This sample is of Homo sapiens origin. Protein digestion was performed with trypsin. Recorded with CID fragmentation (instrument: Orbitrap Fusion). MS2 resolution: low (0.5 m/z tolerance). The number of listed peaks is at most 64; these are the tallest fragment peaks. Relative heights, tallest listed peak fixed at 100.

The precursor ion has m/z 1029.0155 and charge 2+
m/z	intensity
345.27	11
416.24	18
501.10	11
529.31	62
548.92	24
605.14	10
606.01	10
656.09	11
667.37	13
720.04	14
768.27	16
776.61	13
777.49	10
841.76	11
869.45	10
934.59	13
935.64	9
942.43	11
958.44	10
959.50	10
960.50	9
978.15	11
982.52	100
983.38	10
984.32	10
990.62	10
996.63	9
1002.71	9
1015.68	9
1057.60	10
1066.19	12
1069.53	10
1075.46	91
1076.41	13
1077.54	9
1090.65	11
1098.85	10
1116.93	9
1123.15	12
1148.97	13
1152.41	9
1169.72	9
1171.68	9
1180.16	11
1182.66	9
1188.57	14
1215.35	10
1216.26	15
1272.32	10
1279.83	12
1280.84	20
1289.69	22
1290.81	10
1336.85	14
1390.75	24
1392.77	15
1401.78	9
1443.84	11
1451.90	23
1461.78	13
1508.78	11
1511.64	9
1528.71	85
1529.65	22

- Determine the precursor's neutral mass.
  2056.016 Da [(m/z − 1.00728) × 2].

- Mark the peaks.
  - 667.37: y6+
- 768.27: y7+ +T
- 1075.46: y10+ +PPL
- 1188.57: y11+ +L
- 1528.71: y14+ +PEN
- 345.27: b1+ +(tmt)-D
- 416.24: b2+ +A
- 529.31: b3+ +I
- 869.45: b6+ +PEN
- 982.52: b7+ +L
- 1289.69: b10+ +PPL
- 1390.75: b11+ +T
- 1461.78: b12+ +A
- 1511.64: y14-NH3+
- 1443.84: b12-H2O+
- 983.38: b7+ iso1
- 1076.41: y10+ iso1
- 1290.81: b10+ iso1
- 1529.65: y14+ iso1

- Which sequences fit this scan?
    (tmt)-DAIPENLPPLTADFAED - very high, 99%

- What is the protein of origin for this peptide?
  Albumin (ALB, P02769, Bos taurus), residues 319 to 335.